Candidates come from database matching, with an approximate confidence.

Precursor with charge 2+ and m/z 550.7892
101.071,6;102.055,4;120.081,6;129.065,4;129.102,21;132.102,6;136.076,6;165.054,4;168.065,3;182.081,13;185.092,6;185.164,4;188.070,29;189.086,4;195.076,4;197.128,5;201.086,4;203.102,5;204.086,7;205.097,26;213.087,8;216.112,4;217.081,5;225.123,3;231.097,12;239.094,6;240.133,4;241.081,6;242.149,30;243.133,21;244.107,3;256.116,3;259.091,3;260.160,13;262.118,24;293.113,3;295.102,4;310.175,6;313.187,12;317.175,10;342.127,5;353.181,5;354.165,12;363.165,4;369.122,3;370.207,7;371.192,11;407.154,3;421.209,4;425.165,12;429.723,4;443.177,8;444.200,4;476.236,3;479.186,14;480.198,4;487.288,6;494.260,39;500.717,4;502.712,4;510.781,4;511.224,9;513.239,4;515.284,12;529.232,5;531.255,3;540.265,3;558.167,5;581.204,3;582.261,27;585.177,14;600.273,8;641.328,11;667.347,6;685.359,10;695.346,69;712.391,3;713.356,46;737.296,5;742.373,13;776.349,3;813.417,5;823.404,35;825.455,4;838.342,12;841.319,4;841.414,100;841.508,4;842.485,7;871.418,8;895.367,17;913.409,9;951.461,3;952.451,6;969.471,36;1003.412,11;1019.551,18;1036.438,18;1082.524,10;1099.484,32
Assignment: EENRALQQL
Estimated probability: 0.99
Modified residues: none
Chemical formula: C45H77N15O17
Monoisotopic mass: 1099.5622 Da
Error: +1.5 ppm
Matched intensity: 46%
Bonds covered: 6 of 8
Protein: Protein chibby homolog 2 (CBY2, Q8NA61)
Protein's organism: Homo sapiens
Marked peaks:
mz,ion
101.071,Imm-Q
102.055,a1
132.102,y1
231.097,a2
241.081,b2-H2O
242.149,y2-H2O
243.133,y2-NH3
256.116,b4-H2O^2
259.091,b2
260.160,y2
313.187,internal ALQ
370.207,y3-H2O
371.192,y3-NH3
421.209,b7^2
476.236,b8-H2O^2
511.224,b4-H2O
529.232,b4
582.261,b5-H2O
600.273,b5
685.359,a6
695.346,b6-H2O
713.356,b6
813.417,a7
823.404,b7-H2O
825.455,y7-NH3
841.414,b7
842.485,y7
951.461,b8-H2O
952.451,b8-NH3
969.471,b8

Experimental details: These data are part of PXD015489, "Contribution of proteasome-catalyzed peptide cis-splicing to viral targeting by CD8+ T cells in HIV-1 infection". Source organism: Homo sapiens. Recorded for this sample: strain: C8166; material: T cell line cells; treatment: HIV-1 IIIB infection; extract: HLA class I-bound peptides (W6/32 immunoprecipitation). Peptides analyzed as is, no protease digest. The mass spectrometer used for acquisition was Orbitrap Fusion Lumos.